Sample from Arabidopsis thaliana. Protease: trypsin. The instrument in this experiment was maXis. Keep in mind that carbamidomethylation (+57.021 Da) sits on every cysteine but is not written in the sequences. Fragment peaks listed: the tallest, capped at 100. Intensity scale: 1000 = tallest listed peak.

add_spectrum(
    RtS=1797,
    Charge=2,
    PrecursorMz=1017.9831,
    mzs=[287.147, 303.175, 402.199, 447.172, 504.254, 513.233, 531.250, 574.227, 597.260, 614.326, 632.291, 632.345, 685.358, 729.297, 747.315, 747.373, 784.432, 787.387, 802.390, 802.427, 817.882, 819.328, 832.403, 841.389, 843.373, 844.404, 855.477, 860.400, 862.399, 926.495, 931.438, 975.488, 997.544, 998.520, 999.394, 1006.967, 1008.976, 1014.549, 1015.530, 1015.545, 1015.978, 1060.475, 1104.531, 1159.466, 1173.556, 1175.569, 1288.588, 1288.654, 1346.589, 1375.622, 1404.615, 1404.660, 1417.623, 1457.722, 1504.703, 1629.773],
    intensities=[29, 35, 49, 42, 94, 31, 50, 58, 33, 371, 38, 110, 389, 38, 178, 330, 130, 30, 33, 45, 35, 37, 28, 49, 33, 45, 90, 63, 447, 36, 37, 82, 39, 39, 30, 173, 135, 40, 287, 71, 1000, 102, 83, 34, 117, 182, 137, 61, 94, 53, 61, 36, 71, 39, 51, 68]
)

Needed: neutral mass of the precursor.
The m/z less the proton mass (1.00728), all multiplied by 2, is 2033.952 Da.

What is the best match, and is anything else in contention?
SNVTETDIAEIN(deam)DKGGSGAR
Confidence in the match: very strong

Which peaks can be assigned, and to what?
303.18 y3, 402.20 b4, 447.17 int TETD, 504.25 y6, 513.23 b5-H2O, 531.25 b5, 632.29 b6, 632.35 y7, 729.30 b7-H2O, 747.32 b7, 747.37 y8, 832.40 a8, 843.37 b8-NH3, 844.40 y9-H2O, 860.40 b8, 862.40 y9, 931.44 b9, 975.49 y10, 1008.98 precursor-H2O²⁺, 1060.48 b10, 1104.53 y11, 1173.56 b11, 1175.57 y12, 1288.59 b12, 1288.65 y13, 1504.70 y15

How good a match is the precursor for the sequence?
Calc. m/z 1017.9824, error +0.7 ppm.